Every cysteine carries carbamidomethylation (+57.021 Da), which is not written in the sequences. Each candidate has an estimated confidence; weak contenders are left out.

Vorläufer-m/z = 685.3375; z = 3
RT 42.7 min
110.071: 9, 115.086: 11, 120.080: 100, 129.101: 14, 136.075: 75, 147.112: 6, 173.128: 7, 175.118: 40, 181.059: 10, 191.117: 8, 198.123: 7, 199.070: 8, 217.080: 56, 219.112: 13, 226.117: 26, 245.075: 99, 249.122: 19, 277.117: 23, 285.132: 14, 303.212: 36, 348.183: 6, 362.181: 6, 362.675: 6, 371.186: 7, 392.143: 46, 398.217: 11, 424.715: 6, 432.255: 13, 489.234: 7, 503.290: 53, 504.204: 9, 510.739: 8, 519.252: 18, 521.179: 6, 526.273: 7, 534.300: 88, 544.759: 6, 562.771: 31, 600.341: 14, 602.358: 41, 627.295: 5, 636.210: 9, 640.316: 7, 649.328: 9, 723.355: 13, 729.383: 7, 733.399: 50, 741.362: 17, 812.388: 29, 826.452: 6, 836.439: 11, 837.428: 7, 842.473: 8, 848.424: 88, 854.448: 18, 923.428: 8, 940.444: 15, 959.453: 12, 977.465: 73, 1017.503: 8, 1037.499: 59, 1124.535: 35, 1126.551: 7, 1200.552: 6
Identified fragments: 175.118 (y1+ +R), 534.300 (y4+ +PVY), 649.328 (y5+ +D), 812.388 (y6+ +Y), 940.444 (y7+ +Q), 1037.499 (y8+ +P), 519.252 (y8++), 1200.552 (y9+ +Y), 285.132 (b2+ +FH), 398.217 (b3+ +L), 526.273 (b4+ +Q), 640.316 (b5+ +N), 741.362 (b6+ +T), 371.186 (b6++), 854.448 (b7+ +L), 1017.503 (b8+ +Y), 923.428 (y7-NH3+), 510.739 (y8-NH3++), 723.355 (b6-H2O+), 362.181 (b6-H2O++), 362.675 (b6-NH3++), 836.439 (b7-H2O+), 837.428 (b7-NH3+), 826.452 (a7+), 198.123 (PQ-CO internal), 226.117 (PQ internal), 504.204 (PQYD internal), 110.071 (H immonium), 120.080 (F immonium), 136.075 (Y immonium)
Leading candidate: FHLQNTLYPQYDPVYR - 0.99
Precursor mass error: -7.3 ppm; Backbone bonds with an ion: 12 of 15; Protein's organism: Homo sapiens; Order taken from the database: F1-H2, P13-Y15

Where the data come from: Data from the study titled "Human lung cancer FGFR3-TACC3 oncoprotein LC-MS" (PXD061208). Biological source: Homo sapiens. Conditions of this sample: strain: A549; material: cell lysate immunoprecipitate; extract: anti-FLAG immunoprecipitation. For digestion, trypsin was used. Instrument: Orbitrap Exploris 480, HCD.